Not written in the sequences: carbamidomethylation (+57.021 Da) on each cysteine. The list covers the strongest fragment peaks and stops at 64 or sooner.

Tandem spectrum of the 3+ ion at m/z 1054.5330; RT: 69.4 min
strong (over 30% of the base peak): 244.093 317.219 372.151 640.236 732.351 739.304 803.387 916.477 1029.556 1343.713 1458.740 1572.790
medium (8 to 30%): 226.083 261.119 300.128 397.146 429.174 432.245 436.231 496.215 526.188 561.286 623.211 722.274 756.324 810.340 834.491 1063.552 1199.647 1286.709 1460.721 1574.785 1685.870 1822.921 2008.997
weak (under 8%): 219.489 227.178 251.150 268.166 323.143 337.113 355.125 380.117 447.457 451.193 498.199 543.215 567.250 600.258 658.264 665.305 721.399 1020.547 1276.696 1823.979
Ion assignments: y3 317.22 | y4 432.25 | y5 561.29 | y7 732.35 | y8 803.39 | y9 916.48 | y10 1029.56 | y14 1343.71 | y15 1458.74 | y16 1572.79 | y17 1685.87 | y18 1822.92 | b2 244.09 | b3 372.15 | b4 429.17 | b5 543.22 | b7 756.32 | b2-H2O 226.08 | b3-NH3 355.13 | b5-NH3 526.19 | b6-NH3 640.24 | b7-NH3 739.30 | b8-NH3 810.34 | int HL 251.15 | int QGN 300.13 | int NAH 323.14 | int INAH 436.23
Top hit: DQQGNNVATLINAHLNN[Deamidated]GSGLIIAGNEDGIK
Assignment confidence: fairly high, 95%
Other candidates: -
Error: +0.7 ppm; Intensity explained: 74%; Backbone bonds with an ion: 17 of 30; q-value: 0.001; Protein match: CagA (cagA, Q8KZH7); Species: Helicobacter pylori; Neutral mass: 3160.577 Da

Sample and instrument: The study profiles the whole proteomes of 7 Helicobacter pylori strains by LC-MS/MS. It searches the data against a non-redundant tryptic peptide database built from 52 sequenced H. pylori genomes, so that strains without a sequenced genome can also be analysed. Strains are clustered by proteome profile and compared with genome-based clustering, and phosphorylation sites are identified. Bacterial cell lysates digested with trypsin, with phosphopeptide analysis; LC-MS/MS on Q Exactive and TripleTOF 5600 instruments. Experimental condition: organism: Helicobacter pylori. Cleaved with trypsin.